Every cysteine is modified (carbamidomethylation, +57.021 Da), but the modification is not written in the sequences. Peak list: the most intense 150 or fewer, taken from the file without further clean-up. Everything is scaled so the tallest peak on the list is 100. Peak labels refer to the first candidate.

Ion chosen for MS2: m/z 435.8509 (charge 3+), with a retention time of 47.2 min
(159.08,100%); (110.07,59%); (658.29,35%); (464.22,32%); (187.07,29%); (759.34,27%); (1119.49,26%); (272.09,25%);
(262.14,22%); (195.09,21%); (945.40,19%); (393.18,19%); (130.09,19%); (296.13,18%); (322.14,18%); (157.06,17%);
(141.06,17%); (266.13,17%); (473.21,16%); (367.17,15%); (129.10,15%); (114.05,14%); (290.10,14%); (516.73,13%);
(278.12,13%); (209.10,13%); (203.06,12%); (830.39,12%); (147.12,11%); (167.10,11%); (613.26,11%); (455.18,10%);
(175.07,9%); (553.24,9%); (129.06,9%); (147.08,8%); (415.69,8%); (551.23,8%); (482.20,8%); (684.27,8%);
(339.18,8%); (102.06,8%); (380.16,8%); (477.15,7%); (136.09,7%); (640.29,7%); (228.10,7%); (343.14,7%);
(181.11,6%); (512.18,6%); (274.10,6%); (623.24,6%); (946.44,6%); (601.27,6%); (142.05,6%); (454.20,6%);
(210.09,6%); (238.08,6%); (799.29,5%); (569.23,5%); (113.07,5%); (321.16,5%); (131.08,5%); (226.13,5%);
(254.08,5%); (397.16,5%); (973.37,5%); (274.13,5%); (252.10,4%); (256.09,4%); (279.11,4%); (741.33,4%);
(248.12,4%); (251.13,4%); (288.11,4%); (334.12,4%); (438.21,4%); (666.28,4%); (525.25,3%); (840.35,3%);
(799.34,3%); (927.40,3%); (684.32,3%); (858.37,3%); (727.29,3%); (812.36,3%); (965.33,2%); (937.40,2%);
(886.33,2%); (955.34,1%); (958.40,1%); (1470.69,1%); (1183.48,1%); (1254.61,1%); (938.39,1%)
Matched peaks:
- H immonium, 110.07
- a2, 159.08
- int HA-CO, 181.11
- b2, 187.07
- int GH, 195.09
- int HA, 209.10
- b3-H2O, 256.09
- y2, 262.14
- int GHA, 266.13
- int SSD-H2O, 272.09
- b3, 274.10
- int SSD, 290.10
- y3, 393.18
- int GHAM, 397.16
- y8^2, 415.69
- y4, 464.22
- y9^2, 473.21
- y10^2, 516.73
- y11-H2O^2, 551.23
- y5, 601.27
- y6-H2O, 640.29
- y6, 658.29
- y7-H2O, 741.33
- y7, 759.34
- y8-H2O, 812.36
- y8, 830.39
- y9-H2O, 927.40
- y9, 945.40
- y11, 1119.49
Candidate sequences:
#1 DASSDATGHAMDK [99%]
Modifications: none
Calculated mass: 1304.5303 Da
Intensity explained: 55%
Cleavages seen: 10 of 12
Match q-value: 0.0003
Precursor neutral mass: 1304.531 Da
Stretches of unproven order: D1-A2, D12-K13

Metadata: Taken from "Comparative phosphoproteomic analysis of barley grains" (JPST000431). Conditions of this sample: organism: Hordeum vulgare; material: seed embryo; extract: phosphopeptide enrichment (HAMMOC). Peptides were produced with trypsin as the protease. The mass spectrometer was TripleTOF 5600.